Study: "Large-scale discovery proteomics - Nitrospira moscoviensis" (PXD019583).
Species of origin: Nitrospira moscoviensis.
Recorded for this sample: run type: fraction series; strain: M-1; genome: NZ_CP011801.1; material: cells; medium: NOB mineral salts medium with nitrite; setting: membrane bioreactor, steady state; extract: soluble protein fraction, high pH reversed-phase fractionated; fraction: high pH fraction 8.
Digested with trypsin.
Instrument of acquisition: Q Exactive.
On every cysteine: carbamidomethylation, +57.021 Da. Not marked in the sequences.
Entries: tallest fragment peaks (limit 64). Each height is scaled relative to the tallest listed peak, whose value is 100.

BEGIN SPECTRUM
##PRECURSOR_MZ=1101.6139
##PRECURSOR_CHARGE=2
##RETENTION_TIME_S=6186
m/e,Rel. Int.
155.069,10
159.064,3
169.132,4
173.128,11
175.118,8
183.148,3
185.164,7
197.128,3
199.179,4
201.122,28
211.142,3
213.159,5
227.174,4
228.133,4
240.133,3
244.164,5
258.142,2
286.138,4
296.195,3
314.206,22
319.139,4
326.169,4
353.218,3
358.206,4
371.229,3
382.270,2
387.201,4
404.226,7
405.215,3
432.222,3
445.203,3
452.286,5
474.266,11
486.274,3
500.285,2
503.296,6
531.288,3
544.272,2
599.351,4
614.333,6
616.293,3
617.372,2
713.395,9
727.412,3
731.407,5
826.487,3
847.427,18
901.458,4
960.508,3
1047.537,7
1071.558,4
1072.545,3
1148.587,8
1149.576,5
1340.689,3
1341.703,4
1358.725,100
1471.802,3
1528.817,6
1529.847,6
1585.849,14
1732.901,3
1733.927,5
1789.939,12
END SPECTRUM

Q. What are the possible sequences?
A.
- TVLVGFGGIPLTSLPFEAVER 90%

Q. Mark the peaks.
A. 1358.725: y12; 201.122: b2; 314.206: b3; 847.427: y7; 1585.849: y15; 1789.939: y17; 474.266: y4; 173.128: a2; 713.395: b8-H2O; 175.118: y1; 1148.587: y10; 1047.537: y9; 185.164: internal VL-CO; 1528.817: y14; 731.407: b8; 213.159: internal VL; 452.286: b5-H2O; 1341.703: y12-NH3; 599.351: b6-H2O; 228.133: internal GGI; 319.139: internal GFGG; 960.508: y8; 211.142: internal IP; 183.148: internal IP-CO; 445.203: internal PFEA; 1732.901: y16; 1471.802: y13; 296.195: b3-H2O; 544.272: internal PFEAV

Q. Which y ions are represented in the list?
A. y1, y4, y7, y8, y9, y10, y12, y13, y14, y15, y16 and y17.

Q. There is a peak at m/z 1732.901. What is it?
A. The ion at m/z 1732.901 is y16, corresponding to the last 16 residues (FGGIPLTSLPFEAVER), charge 1+.